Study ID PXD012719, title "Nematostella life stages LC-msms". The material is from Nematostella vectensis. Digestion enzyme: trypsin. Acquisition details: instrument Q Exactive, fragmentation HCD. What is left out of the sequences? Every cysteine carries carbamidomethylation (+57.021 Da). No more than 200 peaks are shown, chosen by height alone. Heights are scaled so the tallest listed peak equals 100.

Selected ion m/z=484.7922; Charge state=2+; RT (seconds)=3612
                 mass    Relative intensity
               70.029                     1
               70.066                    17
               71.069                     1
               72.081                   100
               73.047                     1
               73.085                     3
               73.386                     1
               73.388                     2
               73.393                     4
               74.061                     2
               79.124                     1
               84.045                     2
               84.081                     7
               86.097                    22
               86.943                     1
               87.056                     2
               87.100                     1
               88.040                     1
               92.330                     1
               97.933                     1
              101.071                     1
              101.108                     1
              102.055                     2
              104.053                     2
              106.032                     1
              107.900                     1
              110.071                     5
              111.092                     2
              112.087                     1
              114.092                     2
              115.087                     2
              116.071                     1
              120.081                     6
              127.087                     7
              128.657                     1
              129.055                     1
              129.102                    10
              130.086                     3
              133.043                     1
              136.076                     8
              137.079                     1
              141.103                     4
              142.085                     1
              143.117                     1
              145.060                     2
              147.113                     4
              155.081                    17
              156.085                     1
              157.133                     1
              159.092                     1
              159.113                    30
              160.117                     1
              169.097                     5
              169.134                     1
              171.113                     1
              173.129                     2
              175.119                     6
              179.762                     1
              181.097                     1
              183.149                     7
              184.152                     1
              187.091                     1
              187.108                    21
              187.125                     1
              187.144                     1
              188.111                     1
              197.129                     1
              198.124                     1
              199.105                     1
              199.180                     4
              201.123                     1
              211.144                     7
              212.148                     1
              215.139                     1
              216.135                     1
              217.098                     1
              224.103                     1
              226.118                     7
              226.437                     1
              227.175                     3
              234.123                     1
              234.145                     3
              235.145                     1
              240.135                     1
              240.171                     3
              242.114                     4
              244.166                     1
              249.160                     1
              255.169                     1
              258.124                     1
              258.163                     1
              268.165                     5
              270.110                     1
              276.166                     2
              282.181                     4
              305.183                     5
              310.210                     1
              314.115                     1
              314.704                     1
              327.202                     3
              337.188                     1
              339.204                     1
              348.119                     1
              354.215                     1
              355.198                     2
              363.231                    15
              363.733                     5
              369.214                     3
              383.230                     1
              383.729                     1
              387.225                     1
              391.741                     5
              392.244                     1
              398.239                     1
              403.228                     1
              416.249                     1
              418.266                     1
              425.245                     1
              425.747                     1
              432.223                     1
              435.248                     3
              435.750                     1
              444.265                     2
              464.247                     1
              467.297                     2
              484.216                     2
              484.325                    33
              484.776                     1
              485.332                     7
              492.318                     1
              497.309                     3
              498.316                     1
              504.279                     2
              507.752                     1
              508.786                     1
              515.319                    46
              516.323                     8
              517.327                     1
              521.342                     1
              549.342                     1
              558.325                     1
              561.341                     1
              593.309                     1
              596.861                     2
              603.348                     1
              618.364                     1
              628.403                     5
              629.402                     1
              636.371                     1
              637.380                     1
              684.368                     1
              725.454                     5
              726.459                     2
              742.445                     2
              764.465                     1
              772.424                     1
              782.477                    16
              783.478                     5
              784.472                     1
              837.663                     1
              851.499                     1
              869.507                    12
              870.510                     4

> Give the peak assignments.
y1 +K = 147.113, y2 +S = 234.145, y3 +A = 305.183, y4 +L = 418.266, y5 +P = 515.319, y5^2+ = 258.163, y6 +L = 628.403, y6^2+ = 314.704, y7 +P = 725.454, y7^2+ = 363.231, y8 +G = 782.477, y8^2+ = 391.741, y9 +S = 869.507, b2 +VS = 187.108, y1-H2O = 129.102, y1-NH3 = 130.086, y5-H2O = 497.309, y5-H2O^2+ = 249.160, y8-H2O = 764.465, y8-NH3^2+ = 383.230, y9-H2O = 851.499, b2-H2O = 169.097, b3-H2O = 226.118, a2 = 159.113, a3 = 216.135, int. GP-CO = 127.087, int. SG = 145.060, int. GP = 155.081, int. PL-CO = 183.149, int. PL = 211.144, int. SGP-H2O = 224.103, int. SGP = 242.114, int. GPL = 268.165, int. PLA = 282.181, int. SGPL = 355.198, int. PLAS = 369.214, int. PLPLA = 492.318, immonium P = 70.066, immonium V = 72.081, immonium K-NH3 = 84.081, immonium L/I = 86.097, immonium K = 101.108, immonium P isotope = 71.069, immonium V isotope = 73.085, immonium L/I isotope = 87.100, int. GP isotope = 156.085, a2 isotope = 160.117, int. PL-CO isotope = 184.152, b2 isotope = 188.111, int. PL isotope = 212.148, y7^2+ isotope = 363.733, y8-NH3^2+ isotope = 383.729, y8^2+ isotope = 392.244, y5-H2O isotope = 498.316, y5 isotope = 516.323, y5 2nd isotope = 517.327, y6 isotope = 629.402, y7 isotope = 726.459, y8 isotope = 783.478, y9 isotope = 870.510

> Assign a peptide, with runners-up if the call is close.
VSGPLPLASK (confident)

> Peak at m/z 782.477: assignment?
The ion y8 accounts for m/z 782.477: the last 8 residues (GPLPLASK), charge 1+.

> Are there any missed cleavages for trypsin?
Missed sites: 0.

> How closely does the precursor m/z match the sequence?
Expected m/z 484.7924; deviation -0.4 ppm.

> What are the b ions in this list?
b2.